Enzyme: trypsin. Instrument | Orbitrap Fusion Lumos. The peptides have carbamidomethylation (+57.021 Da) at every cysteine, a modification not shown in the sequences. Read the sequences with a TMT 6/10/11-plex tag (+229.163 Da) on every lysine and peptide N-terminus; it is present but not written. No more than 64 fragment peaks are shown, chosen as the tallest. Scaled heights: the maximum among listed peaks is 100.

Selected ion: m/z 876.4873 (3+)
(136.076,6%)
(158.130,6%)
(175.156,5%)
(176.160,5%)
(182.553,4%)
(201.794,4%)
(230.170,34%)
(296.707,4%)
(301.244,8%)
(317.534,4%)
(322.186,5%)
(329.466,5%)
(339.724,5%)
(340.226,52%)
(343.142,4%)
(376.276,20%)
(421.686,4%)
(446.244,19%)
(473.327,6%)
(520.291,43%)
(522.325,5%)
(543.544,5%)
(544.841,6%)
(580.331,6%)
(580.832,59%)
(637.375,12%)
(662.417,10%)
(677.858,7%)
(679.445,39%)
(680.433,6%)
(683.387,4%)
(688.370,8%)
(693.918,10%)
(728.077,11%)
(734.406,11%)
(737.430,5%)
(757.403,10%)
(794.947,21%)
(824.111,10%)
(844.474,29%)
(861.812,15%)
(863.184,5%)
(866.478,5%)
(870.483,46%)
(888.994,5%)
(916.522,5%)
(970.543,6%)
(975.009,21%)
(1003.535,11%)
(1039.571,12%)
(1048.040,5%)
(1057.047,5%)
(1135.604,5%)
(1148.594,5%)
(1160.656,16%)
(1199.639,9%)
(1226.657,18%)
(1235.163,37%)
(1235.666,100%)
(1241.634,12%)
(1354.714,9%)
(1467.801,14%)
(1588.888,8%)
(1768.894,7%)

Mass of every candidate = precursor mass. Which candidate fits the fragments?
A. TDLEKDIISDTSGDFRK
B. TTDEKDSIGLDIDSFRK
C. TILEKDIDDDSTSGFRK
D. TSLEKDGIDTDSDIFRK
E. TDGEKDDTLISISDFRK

The answer is A. A count of matched b and y ions gives 22 for A, 5 for B, 6 for C, 4 for D and 5 for E.

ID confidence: 99%
Marked peaks:
y1: 376.276
y3: 679.445
y3++: 340.226
y7: 1039.571
y7++: 520.291
y9: 1241.634
y10: 1354.714
y10++: 677.858
y11: 1467.801
y11++: 734.406
y13++: 970.543
y15+++: 728.077
b2: 446.244
b4: 688.370
b6: 1160.656
b6++: 580.832
b7++: 637.375
b8++: 693.918
b9++: 737.430
b10: 1588.888
b10++: 794.947
b12++: 888.994
b14++: 975.009
y3-NH3: 662.417
p-H2O+++: 870.483
tag ion: 230.170